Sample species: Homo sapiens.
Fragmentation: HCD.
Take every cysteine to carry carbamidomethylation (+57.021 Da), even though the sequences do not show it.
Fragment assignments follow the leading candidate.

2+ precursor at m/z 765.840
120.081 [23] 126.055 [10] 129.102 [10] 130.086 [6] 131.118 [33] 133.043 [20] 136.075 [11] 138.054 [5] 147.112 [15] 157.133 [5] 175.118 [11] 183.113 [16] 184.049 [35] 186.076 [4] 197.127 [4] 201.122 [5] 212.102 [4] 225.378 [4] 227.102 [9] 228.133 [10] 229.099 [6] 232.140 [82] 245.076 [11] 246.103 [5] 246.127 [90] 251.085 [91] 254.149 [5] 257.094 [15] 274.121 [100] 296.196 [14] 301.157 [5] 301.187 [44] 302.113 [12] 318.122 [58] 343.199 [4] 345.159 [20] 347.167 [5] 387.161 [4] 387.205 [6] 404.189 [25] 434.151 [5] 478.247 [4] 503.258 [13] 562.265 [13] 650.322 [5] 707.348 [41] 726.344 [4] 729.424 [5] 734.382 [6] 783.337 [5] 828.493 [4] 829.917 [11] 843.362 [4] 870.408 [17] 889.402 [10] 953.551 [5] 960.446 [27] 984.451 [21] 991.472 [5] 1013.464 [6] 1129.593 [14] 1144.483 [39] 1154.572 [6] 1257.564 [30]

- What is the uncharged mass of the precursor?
  By the relation M = (m/z − 1.00728) × 2, M is 1529.665 Da.

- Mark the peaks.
  120.08 imm F; 133.04 imm C(cam); 136.08 imm Y; 175.12 y1; 232.14 y2; 246.13 a2; 274.12 b2; 347.17 y3; 387.16 y4-NH3; 387.21 b3; 404.19 y4; 434.15 int(CIC); 503.26 y5; 650.32 y6; 707.35 y7; 870.41 y8; 984.45 y9; 1144.48 y10; 1257.56 y11

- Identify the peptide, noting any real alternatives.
  ICICNYGFVGN[Deamidated]GR
Certainty: probable, 90%

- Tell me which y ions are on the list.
  y1, y2, y3, y4, y5, y6, y7, y8, y9, y10 and y11.